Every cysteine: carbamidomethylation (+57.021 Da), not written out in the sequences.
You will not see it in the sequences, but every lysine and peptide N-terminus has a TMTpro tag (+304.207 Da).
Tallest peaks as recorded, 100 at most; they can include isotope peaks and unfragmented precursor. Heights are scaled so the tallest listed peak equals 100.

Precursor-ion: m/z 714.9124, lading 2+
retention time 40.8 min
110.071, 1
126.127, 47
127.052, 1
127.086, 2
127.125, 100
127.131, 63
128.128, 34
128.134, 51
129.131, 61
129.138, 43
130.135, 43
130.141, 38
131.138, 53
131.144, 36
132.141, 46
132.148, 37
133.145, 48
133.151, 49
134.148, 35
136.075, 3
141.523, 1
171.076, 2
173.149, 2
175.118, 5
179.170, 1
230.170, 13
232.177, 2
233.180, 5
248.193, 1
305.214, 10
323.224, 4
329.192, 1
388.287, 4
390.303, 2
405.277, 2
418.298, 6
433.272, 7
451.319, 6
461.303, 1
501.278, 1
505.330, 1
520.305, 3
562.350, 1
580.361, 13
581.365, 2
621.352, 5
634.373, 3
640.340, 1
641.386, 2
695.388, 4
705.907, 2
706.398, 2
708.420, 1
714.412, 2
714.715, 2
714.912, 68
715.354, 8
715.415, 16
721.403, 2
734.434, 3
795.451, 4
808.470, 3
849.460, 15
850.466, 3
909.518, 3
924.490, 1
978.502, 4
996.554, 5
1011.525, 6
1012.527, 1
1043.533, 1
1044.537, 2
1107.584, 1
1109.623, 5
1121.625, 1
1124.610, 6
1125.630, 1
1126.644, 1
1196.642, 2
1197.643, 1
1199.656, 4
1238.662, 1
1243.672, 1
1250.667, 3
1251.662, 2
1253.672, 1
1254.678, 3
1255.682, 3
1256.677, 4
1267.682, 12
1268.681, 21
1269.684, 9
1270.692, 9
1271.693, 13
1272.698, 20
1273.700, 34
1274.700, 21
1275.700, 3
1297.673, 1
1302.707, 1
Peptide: LSESQEK - confident
Bonds covered: 6 of 6 | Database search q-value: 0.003
Peak identities: {"451.319": "y1", "580.361": "y2", "708.420": "y3", "795.451": "y4", "924.490": "y5", "1011.525": "y6", "418.298": "b1", "505.330": "b2", "634.373": "b3", "721.403": "b4", "849.460": "b5", "978.502": "b6", "562.350": "y2-18", "390.303": "a1", "705.907": "parent-18^2", "706.398": "parent-17^2", "714.912": "parent^2", "305.214": "cleaved tag", "126.127": "reporter", "127.125": "reporter", "127.131": "reporter", "128.128": "reporter", "128.134": "reporter", "129.131": "reporter", "129.138": "reporter", "130.135": "reporter", "130.141": "reporter", "131.138": "reporter", "131.144": "reporter", "132.141": "reporter", "132.148": "reporter", "133.145": "reporter", "133.151": "reporter", "134.148": "reporter", "581.365": "y2+i", "715.415": "parent^2+i", "850.466": "b5+i", "1012.527": "y6+i"}

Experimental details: The specimen is from Homo sapiens. Protease: trypsin. The instrument was Orbitrap Exploris 480, and the fragmentation method was HCD.